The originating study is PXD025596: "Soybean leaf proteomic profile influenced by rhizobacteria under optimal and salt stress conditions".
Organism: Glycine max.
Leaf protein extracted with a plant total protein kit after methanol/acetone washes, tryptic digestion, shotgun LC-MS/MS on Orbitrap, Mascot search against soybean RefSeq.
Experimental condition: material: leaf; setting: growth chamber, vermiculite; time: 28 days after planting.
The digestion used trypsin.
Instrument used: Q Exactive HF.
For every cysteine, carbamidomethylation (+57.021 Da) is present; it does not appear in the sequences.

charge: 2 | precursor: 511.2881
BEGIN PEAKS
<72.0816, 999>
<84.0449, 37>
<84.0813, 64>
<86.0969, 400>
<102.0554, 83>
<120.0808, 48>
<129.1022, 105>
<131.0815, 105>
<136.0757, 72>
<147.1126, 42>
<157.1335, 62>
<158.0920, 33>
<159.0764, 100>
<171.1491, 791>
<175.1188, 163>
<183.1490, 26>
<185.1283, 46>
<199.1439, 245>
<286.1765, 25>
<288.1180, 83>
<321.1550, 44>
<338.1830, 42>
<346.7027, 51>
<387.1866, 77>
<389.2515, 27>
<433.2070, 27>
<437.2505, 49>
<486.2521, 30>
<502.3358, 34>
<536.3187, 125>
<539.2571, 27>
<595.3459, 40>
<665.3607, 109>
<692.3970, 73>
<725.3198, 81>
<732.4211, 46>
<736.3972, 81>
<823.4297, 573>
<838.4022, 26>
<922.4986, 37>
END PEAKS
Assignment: VVSAEVVYR
Probability: 99%
Chemical formula: C46H76N12O14
Matched intensity: 70%
Bond coverage: 8 of 8
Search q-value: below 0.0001
Measured neutral mass: 1020.562 Da
Residues whose order the peaks leave open: none
Peak labels: 72.0816 [V immonium] | 84.0449 [E-H2O immonium] | 102.0554 [E immonium] | 136.0757 [Y immonium] | 158.0920 [y1-NH3] | 171.1491 [a2] | 175.1188 [y1] | 199.1439 [b2] | 286.1765 [b3] | 321.1550 [y2-NH3] | 338.1830 [y2] | 387.1866 [internal-VSAE] | 437.2505 [y3] | 486.2521 [b5] | 536.3187 [y4] | 665.3607 [y5] | 736.3972 [y6] | 823.4297 [y7] | 922.4986 [y8]
Another precursor seems to contribute: ASETELLTR (2+), giving 159.0764 [b2] | 288.1180 [b3] | 389.2515 [y3] | 502.3358 [y4] | 732.4211 [y6]